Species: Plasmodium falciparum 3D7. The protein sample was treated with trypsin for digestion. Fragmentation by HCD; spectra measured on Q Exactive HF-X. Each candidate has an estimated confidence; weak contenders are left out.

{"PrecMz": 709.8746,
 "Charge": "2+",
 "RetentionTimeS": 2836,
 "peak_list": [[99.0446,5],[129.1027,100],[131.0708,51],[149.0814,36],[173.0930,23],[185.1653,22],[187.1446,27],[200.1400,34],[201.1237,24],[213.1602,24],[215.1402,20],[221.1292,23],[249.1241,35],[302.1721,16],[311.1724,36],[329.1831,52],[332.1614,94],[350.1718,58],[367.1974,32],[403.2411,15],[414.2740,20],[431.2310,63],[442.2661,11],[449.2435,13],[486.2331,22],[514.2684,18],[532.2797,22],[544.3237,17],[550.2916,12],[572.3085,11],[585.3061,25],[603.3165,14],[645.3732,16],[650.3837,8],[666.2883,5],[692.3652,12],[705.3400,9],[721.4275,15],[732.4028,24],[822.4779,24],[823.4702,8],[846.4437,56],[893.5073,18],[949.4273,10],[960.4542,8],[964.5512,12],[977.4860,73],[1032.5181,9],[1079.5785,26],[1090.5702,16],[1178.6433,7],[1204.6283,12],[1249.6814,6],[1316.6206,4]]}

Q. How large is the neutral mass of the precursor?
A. (m/z − 1.00728) × 2 = 1417.735 Da.

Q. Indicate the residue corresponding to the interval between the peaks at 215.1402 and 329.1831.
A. Gap: 114.0429 | Match: asparagine (N) | Residue mass: 114.0429

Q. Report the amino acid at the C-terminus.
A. It is arginine (R).

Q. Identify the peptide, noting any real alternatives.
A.
1) LTNIMNSTGAQIR | confident, 99%

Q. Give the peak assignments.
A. 187.1446 a2; 215.1402 b2; 311.1724 b3-18; 329.1831 b3; 414.2740 a4; 442.2661 b4; 544.3237 y5; 645.3732 y6; 732.4028 y7; 846.4437 y8; 960.4542 y9-17; 977.4860 y9; 1090.5702 y10; 1204.6283 y11

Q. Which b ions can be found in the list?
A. b2, b3 and b4.

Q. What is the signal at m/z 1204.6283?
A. m/z: 1204.6283 | Ion: y11 | Description: the last 11 residues (NIMNSTGAQIR), charge 1+

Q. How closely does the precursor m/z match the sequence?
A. Using the theoretical m/z of 709.8747, one obtains an error of -0.1 ppm.

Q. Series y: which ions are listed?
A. y5, y6, y7, y8, y9, y10 and y11.